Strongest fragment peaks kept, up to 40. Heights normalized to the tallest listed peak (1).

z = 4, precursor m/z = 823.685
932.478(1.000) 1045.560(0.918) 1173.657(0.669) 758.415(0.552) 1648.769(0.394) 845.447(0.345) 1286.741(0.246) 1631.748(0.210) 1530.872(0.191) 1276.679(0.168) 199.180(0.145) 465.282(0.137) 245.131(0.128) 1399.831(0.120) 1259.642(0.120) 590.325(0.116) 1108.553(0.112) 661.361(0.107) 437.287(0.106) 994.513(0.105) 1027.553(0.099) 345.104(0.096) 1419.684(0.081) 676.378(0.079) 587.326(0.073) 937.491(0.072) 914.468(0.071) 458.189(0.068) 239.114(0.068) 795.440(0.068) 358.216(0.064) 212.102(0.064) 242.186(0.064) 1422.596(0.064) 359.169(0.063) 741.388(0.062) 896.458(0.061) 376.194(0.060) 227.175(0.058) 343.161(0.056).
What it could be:
#1 IITHPNFNGNT[Dehydrated]LDNDIMLIKLSSPATLNSR (0.55)
#2 IITHPNFNGNTLD[Dehydrated]NDIMLIKLSSPATLNSR (0.15)
#3 IITHPNFNGNTLDND[Dehydrated]IMLIKLSSPATLNSR (0.15)
The peaks do not settle the modification site.
Precursor neutral mass: 3290.711 Da
Assigned peaks, taking the likeliest candidate: 199.180 (a2); 212.102 (internal-PN); 227.175 (b2); 239.114 (internal-TH); 242.186 (internal-IK); 245.131 (internal-IM); 343.161 (internal-LDN); 345.104 (internal-DND); 358.216 (internal-IML); 359.169 (y3-NH3); 376.194 (y3); 437.287 (a4); 458.189 (internal-LDND); 465.282 (b4); 590.325 (y5); 661.361 (y6); 676.378 (b6); 741.388 (y7-NH3); 758.415 (y7); 845.447 (y8); 914.468 (y9-H2O); 932.478 (y9); 937.491 (b8); 994.513 (b9); 1027.553 (y10-H2O); 1045.560 (y10); 1108.553 (b10); 1173.657 (y11); 1286.741 (y12); 1399.831 (y13); 1530.872 (y14); 1631.748 (b15-NH3); 1648.769 (b15)

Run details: Sample details: organism: Lepyronia quadrangularis; material: spermatostyles (pooled from several males); extract: SDS-PAGE gel slice, in-gel tryptic digest; fraction: gel slice 4. Enzyme: trypsin. Spectra from Orbitrap Fusion Lumos.